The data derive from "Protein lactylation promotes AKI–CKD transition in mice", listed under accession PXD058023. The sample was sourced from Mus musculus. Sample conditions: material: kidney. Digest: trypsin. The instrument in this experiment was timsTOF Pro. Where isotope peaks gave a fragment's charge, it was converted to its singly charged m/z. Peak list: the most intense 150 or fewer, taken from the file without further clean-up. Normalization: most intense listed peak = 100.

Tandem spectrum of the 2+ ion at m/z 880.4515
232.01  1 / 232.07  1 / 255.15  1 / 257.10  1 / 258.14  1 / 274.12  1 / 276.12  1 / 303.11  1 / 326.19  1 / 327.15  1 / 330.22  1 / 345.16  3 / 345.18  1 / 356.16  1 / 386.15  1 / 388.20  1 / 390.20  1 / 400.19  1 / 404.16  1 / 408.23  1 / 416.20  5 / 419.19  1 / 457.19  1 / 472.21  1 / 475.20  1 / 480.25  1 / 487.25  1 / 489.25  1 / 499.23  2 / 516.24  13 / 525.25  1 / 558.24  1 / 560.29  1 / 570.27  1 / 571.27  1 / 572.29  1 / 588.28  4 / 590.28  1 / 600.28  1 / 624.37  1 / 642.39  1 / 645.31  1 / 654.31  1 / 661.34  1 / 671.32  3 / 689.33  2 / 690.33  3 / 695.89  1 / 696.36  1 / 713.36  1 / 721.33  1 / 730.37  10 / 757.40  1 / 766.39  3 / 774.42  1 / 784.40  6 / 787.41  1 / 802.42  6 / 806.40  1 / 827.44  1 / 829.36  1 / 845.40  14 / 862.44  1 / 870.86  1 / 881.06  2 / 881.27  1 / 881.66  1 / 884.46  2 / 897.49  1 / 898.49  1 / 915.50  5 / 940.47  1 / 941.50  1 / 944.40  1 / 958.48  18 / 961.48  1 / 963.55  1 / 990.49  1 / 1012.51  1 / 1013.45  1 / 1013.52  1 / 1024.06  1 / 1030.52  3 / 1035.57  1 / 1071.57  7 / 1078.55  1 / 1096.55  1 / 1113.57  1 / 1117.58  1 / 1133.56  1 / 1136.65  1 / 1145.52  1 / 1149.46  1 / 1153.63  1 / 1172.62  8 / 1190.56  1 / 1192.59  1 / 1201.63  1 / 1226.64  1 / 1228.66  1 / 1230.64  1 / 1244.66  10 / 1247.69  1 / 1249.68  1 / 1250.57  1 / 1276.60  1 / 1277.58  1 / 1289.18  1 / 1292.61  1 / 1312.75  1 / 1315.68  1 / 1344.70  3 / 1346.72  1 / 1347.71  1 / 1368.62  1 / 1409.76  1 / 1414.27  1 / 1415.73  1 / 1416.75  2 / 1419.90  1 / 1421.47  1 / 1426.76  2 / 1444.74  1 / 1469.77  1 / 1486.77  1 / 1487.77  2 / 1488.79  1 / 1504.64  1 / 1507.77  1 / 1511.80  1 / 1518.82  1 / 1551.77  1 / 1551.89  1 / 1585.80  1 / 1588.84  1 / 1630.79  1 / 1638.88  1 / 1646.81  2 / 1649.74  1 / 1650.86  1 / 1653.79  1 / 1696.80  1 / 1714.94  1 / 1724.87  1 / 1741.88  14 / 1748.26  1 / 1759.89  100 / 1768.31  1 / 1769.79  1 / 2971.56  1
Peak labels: [(419.19, "y3 +EDR"), (516.24, "y4 +P"), (730.37, "y5 +K[+86.0368]"), (845.40, "y6 +D"), (958.48, "y7 +L"), (1071.57, "y8 +I"), (1172.62, "y9 +T"), (1344.70, "y11 +TA"), (1415.73, "y12 +A"), (1486.77, "y13 +A"), (1646.81, "y14 +C[+57.0215]"), (274.12, "b2 +LC[+57.0215]"), (345.16, "b3 +A"), (416.20, "b4 +A"), (588.28, "b6 +TA"), (689.33, "b7 +T"), (802.42, "b8 +I"), (915.50, "b9 +L"), (1030.52, "b10 +D"), (1244.66, "b11 +K[+86.0368]"), (940.47, "y7-H2O"), (327.15, "b3-H2O"), (499.23, "b5-H2O"), (570.27, "b6-H2O"), (671.32, "b7-H2O"), (784.40, "b8-H2O"), (897.49, "b9-H2O"), (1012.51, "b10-H2O"), (1226.64, "b11-H2O"), (388.20, "a4"), (560.29, "a6"), (774.42, "a8"), (1759.89, "prec"), (303.11, "int. C[+57.0215]AA"), (345.18, "int. ATAT"), (404.16, "int. C[+57.0215]AAT"), (1487.77, "y13 iso1")]
Best candidate: LC[+57.0215]AATATILDK[+86.0368]PEDR - highly likely
Chemical formula: C74H126N20O27S | Theoretical neutral mass: 1758.8822 Da | Mass error: +3.5 ppm | Backbone bonds with an ion: 11 of 14 | Protein: D-dopachrome decarboxylase (Ddt, O35215) | Location: 23-37 | Organism: Mus musculus | Neutral mass: 1758.888 Da | Order not shown by the fragments: T5-A6, E13-R15